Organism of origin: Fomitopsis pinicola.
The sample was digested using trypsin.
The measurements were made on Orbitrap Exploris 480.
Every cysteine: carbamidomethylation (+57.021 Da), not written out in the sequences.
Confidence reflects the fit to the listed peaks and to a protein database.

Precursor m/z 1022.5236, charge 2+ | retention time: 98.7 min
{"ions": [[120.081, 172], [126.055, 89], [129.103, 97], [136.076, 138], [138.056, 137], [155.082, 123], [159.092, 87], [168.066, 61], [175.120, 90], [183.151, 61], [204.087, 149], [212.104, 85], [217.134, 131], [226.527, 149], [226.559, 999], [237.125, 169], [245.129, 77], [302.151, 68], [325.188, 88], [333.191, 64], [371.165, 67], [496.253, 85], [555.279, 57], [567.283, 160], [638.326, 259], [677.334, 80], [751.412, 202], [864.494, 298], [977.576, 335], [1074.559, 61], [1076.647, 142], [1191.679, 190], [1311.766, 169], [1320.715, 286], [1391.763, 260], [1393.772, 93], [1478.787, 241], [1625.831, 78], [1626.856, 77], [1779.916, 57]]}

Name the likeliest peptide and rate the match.
1) TYGPFSAEDVILLAAYASR: 0.99

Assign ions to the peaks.
977.58 -> y9 | 864.49 -> y8 | 1320.72 -> y12 | 1391.76 -> y13 | 638.33 -> y6 | 1478.79 -> y14 | 751.41 -> y7 | 1191.68 -> y11 | 120.08 -> imm F | 237.13 -> a2 | 567.28 -> y5 | 1076.65 -> y10 | 136.08 -> imm Y | 217.13 -> int PF-CO | 155.08 -> int GP | 175.12 -> y1 | 496.25 -> y4 | 1625.83 -> y15 | 245.13 -> int PF | 302.15 -> int GPF | 333.19 -> y3 | 1779.92 -> y17

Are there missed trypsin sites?
None were missed.

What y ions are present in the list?
y1, y3, y4, y5, y6, y7, y8, y9, y10, y11, y12, y13, y14, y15 and y17.